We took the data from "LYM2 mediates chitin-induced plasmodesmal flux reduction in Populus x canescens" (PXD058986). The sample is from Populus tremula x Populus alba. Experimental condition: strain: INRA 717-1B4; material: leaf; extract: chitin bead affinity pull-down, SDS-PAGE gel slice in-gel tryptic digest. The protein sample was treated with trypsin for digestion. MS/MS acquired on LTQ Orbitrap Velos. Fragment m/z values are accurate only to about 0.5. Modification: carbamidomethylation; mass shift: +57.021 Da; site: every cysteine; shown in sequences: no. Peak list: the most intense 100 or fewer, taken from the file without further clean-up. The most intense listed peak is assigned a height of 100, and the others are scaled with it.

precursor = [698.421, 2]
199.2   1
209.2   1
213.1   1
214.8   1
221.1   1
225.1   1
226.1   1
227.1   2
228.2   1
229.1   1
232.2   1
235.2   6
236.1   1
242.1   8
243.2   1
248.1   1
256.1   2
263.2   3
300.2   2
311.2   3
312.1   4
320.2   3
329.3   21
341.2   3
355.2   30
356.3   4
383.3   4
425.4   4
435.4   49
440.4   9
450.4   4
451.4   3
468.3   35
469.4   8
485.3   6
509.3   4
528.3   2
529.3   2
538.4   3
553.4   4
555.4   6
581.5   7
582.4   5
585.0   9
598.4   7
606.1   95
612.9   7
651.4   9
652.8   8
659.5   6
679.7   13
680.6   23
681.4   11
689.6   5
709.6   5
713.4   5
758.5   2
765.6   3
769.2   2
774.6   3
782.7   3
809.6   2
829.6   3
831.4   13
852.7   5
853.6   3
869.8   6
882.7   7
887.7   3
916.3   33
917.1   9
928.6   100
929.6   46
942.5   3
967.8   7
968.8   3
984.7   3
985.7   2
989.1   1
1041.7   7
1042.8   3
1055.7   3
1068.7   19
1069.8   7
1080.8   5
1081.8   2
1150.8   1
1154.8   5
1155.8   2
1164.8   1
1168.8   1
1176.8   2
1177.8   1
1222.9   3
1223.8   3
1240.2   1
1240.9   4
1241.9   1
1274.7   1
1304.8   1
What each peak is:
341.2: y3 +PPK
509.3: y5 +PA
831.4: y8 +PPQ
928.6: y9 +P
1041.7: y10 +L
1154.8: y11 +L
242.1: b2 +LQ
355.2: b3 +L
468.3: b4 +L
1055.7: b10
227.1: y2-NH3
225.1: b2-NH3
450.4: b4-H2O
440.4: a4
356.3: b3 iso1
469.4: b4 iso1
929.6: y9 iso1
1042.8: y10 iso1
1155.8: y11 iso1
Peptide: LQLLPPPQPAPPK
Certainty: 99%
PTMs: none | Calculated monoisotopic mass: 1394.8286 Da | Share of listed intensity explained: 36% | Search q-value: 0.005 | Precursor neutral mass: 1394.827 Da